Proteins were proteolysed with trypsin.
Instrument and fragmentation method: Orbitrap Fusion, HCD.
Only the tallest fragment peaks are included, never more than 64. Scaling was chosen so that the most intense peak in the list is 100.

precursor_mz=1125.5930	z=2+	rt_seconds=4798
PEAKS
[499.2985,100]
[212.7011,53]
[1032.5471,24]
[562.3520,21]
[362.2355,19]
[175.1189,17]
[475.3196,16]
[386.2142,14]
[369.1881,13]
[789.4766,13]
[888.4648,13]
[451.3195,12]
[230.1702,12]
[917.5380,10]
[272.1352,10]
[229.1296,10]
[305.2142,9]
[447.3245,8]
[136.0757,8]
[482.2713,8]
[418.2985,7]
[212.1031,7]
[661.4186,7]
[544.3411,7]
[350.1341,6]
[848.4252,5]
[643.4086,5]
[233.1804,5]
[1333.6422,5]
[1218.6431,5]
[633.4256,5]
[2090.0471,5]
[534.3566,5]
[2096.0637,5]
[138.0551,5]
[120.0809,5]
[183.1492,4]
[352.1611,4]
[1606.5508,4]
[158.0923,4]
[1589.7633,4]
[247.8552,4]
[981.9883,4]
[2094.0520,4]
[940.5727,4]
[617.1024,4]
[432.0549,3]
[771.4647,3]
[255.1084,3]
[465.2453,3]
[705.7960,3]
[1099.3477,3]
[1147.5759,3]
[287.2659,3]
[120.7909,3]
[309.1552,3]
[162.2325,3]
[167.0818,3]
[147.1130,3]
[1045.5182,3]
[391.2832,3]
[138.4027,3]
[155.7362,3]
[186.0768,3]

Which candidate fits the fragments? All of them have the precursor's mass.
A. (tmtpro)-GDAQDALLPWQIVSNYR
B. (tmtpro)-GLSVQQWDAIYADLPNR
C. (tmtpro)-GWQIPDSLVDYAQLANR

Answer: B ((tmtpro)-GLSVQQWDAIYADLPNR). Totals of matched b and y ions: 2 for A, 15 for B and 2 for C.

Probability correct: 0.99
Ions assigned:
175.1189  y1
386.2142  y3
499.2985  y4
848.4252  y7
1032.5471  y9
1147.5759  y10
1333.6422  y11
1589.7633  y13
362.2355  b1
475.3196  b2
562.3520  b3
661.4186  b4
789.4766  b5
917.5380  b6
1218.6431  b8
158.0923  y1-NH3
272.1352  y2-NH3
369.1881  y3-NH3
482.2713  y4-NH3
544.3411  b3-H2O
643.4086  b4-H2O
771.4647  b5-H2O
447.3245  a2
534.3566  a3
633.4256  a4
212.1031  internal PN
350.1341  internal YAD
136.0757  immonium Y
305.2142  tag ion